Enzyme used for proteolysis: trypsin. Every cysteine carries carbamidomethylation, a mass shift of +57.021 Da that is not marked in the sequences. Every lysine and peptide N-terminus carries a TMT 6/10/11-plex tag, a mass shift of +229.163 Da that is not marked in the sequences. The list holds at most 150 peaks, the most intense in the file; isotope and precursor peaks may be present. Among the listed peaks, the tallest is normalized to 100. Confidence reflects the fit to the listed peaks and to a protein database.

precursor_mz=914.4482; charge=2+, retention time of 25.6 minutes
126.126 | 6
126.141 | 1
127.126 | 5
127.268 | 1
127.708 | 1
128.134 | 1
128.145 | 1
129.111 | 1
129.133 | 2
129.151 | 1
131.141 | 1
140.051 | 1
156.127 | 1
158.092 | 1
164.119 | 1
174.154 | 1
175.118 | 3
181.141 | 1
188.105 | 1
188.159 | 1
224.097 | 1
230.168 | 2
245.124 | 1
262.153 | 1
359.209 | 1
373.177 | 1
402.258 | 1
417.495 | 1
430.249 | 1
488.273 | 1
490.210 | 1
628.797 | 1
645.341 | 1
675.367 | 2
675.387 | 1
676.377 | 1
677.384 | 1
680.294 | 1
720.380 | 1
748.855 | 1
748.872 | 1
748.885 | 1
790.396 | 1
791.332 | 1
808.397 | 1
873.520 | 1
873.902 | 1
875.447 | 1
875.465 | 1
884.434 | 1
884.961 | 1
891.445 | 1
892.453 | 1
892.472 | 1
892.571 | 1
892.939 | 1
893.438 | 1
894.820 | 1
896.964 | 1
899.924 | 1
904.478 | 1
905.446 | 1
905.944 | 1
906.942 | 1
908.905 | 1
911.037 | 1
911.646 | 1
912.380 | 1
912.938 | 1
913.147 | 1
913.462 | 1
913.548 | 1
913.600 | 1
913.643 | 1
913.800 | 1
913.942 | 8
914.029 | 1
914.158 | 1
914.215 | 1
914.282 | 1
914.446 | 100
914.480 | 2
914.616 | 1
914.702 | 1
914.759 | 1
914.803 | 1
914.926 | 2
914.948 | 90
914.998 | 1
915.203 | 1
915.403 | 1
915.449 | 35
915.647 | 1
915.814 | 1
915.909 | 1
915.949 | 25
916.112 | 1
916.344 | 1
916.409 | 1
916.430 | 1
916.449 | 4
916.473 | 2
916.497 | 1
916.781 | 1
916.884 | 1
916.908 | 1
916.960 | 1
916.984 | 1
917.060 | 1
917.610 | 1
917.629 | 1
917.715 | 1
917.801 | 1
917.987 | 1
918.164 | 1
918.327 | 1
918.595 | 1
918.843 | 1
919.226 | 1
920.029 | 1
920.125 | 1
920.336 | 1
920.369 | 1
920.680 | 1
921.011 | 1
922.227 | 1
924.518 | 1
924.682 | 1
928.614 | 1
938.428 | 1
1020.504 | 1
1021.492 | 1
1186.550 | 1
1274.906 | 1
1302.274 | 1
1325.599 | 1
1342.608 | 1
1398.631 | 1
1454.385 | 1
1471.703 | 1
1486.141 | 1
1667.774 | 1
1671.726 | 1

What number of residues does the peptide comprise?
Its length is 16 residues.

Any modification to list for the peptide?
No, none to report.

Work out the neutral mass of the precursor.
1826.882 Da; that is (m/z − 1.00728) times 2.

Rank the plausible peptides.
#1 EAGSAYETDATLGASR [confident, 99%]

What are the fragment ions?
126.126 (tag reporter) | 127.126 (tag reporter) | 128.134 (tag reporter) | 129.111 (imm R) | 129.133 (tag reporter) | 131.141 (tag reporter) | 158.092 (y1-NH3) | 175.118 (y1) | 230.168 (intact tag) | 245.124 (y2-NH3) | 262.153 (y2) | 359.209 (b1) | 373.177 (y4-NH3) | 402.258 (a2) | 430.249 (b2) | 645.341 (b5) | 675.387 (y7) | 790.396 (y8) | 808.397 (b6) | 891.445 (y9) | 892.453 (y9 M+1) | 905.446 (prec-H2O++) | 905.944 (prec-NH3++) | 914.446 (prec++) | 1020.504 (y10) | 1325.599 (b11) | 1398.631 (y14)